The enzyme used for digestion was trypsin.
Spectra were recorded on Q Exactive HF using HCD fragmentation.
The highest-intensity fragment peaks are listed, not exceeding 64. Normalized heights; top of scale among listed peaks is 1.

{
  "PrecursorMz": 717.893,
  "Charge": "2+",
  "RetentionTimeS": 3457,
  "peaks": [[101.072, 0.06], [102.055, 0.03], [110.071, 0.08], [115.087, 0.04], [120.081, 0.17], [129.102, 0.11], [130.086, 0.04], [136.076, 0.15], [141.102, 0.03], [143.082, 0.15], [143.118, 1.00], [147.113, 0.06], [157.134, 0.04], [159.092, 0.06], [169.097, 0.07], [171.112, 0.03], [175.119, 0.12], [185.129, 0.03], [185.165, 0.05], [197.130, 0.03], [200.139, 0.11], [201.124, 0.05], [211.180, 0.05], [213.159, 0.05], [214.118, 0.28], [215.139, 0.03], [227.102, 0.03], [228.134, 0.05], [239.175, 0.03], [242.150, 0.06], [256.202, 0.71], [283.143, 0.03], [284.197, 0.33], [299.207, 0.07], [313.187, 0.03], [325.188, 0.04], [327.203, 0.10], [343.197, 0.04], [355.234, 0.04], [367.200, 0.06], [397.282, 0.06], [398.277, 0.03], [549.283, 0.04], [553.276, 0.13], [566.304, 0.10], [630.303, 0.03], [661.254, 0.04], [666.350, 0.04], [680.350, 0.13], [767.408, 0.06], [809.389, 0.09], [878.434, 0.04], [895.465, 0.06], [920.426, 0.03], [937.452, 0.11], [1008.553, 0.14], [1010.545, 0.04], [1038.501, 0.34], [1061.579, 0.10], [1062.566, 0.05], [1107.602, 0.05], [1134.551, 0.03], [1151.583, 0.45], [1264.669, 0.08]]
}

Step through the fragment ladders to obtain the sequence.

The precursor, m/z 717.893 with charge state 2+, has neutral mass 1433.771 Da.

Beginning at water plus a proton (19.018), read the y ions from the C-terminus:
y1 175.119: +156.101 = R
y? 566.304: +391.185 = a gap that this step does not resolve
y? 680.350: +114.046 = N
y? 809.389: +129.039 = E
y? 937.452: +128.063 = Q
y? 1038.501: +101.049 = T
y? 1151.583: +113.082 = L/I
y? 1264.669: +113.086 = L/I
Subtracting the last y ion from MH+: 170.11 = L/I with the terminal +57.02

Series: b; read from: N-terminus; start: a proton (1.007):
b1 171.112: +170.105 = L/I with the terminal +57.02
b2 284.197: +113.085 = L/I
b3 397.282: +113.085 = L/I

Sequence with mass gaps: (cam)-LLLTQEN[391.185]R. L is written for L/I.

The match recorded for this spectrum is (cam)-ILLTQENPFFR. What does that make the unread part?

391.185: PFF, 391.190 by calculation
Its calculated mass is 1433.767 Da, and the precursor gives 1433.771.

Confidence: strong
Interpreted peaks:
101.072,immonium Q
102.055,immonium E
120.081,immonium F
143.118,a1
171.112,b1
175.119,y1
197.130,int LT-18
215.139,int LT
256.202,a2
284.197,b2
325.188,int LTQ-18
343.197,int LTQ
397.282,b3
549.283,y4-17
566.304,y4
680.350,y5
809.389,y6
920.426,y7-17
937.452,y7
1038.501,y8
1134.551,y9-17
1151.583,y9
1264.669,y10